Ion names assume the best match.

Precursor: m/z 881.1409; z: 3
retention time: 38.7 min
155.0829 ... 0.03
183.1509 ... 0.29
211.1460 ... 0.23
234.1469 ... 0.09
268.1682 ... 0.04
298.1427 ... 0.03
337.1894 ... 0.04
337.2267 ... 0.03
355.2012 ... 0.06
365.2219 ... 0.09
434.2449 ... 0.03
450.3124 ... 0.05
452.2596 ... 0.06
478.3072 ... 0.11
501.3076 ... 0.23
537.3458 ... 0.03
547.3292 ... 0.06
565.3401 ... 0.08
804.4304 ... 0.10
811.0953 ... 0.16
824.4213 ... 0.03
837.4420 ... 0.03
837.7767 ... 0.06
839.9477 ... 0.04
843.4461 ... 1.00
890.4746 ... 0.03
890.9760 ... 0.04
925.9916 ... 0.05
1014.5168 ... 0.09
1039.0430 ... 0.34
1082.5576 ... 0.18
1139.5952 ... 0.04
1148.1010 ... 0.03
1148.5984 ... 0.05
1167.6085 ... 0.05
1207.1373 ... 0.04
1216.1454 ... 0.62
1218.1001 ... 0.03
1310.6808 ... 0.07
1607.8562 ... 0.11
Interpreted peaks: 234.1469: y2, 501.3076: y5, 1310.6808: y13, 1607.8562: y16, 804.4304: y16²⁺, 839.9477: y17²⁺, 890.4746: y18²⁺, 925.9916: y19²⁺, 1039.0430: y21²⁺, 1082.5576: y22²⁺, 1167.6085: y24²⁺, 1216.1454: y25²⁺, 811.0953: y25³⁺, 843.4461: y26³⁺, 211.1460: b2, 365.2219: b4, 478.3072: b5, 565.3401: b6, 1148.1010: b24²⁺, 1207.1373: y25-H2O²⁺, 547.3292: b6-H2O, 183.1509: a2, 337.2267: a4, 450.3124: a5, 537.3458: a6, 155.0829: internal PG, 268.1682: internal PGL, 298.1427: internal PEA, 355.2012: internal PGLS, 890.9760: y18²⁺ iso1, 1148.5984: b24²⁺ iso1
Peptide call: LPPGLSPEATAPVTPSRPEGGEPGLSK, very high
Molecular formula: C116H189N31O39 | Calculated monoisotopic mass: 2640.3759 Da | Mass error: +9.4 ppm | Cleavages seen: 14 of 26 | Source protein: Partner of Y14 and mago (PYM1, Q9BRP8) | Position in protein: 59-85 | Organism: Homo sapiens | Measured neutral mass: 2640.401 Da

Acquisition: Taxonomy: Homo sapiens. Fragmentation mode: HCD.